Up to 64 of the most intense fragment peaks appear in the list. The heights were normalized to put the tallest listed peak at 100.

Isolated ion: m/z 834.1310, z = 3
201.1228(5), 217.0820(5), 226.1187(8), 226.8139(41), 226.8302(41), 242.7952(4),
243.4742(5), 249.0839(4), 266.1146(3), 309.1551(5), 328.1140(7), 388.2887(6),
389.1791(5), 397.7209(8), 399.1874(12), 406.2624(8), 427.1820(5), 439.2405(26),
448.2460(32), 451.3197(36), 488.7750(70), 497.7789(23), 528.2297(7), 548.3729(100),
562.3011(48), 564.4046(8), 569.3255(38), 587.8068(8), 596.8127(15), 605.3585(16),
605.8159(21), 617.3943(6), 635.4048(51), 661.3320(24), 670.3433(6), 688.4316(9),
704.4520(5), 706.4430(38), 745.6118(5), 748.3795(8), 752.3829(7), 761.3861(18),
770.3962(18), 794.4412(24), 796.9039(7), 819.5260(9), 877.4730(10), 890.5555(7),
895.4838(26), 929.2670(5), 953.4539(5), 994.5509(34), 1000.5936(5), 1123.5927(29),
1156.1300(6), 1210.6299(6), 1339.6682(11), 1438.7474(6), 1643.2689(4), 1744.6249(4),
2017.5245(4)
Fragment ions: 201.1228 -> internal TV, 217.0820 -> internal ES, 226.1187 -> internal PQ, 389.1791 -> internal YPQ, 406.2624 -> b1, 451.3197 -> y1, 548.3729 -> y2, 569.3255 -> b2, 617.3943 -> y3-18, 635.4048 -> y3, 688.4316 -> y4-18, 706.4430 -> y4, 794.4412 -> b4, 819.5260 -> y5, 877.4730 -> b5-18, 890.5555 -> y6, 895.4838 -> b5, 994.5509 -> b6, 1123.5927 -> b7, 1210.6299 -> b8, 1339.6682 -> b9, 1438.7474 -> b10
Putative IDs: {"[+304.2071]-TYPQTVESEVTAALASPK[+304.2071]": "secure, 99%"}
Modifications: a TMTpro tag on the N-terminus and a TMTpro tag on K18
Elemental formula: C99[13C]14H184N22[15N]4O36
Calculated mass: 2499.3718 Da
Mass error: -0.2 ppm
Matched intensity: 46%
Measured neutral mass: 2499.371 Da
Order not fixed by the main ion series: P3-Q4, T11-A12

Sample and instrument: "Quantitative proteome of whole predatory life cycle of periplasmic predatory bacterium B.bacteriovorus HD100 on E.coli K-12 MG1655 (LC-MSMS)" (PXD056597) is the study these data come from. Origin (species): Bdellovibrio bacteriovorus HD100. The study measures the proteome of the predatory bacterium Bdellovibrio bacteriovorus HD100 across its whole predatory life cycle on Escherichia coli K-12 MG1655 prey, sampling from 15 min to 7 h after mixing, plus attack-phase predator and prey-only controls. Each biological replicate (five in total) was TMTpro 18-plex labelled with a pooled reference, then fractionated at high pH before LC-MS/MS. Recorded for this sample: strain: HD100 and K-12 MG1655; material: cell pellet; genotype: wild type; medium: Ca/HEPES buffer. The peptides result from digestion with trypsin. Analysis was carried out on Orbitrap Fusion Lumos.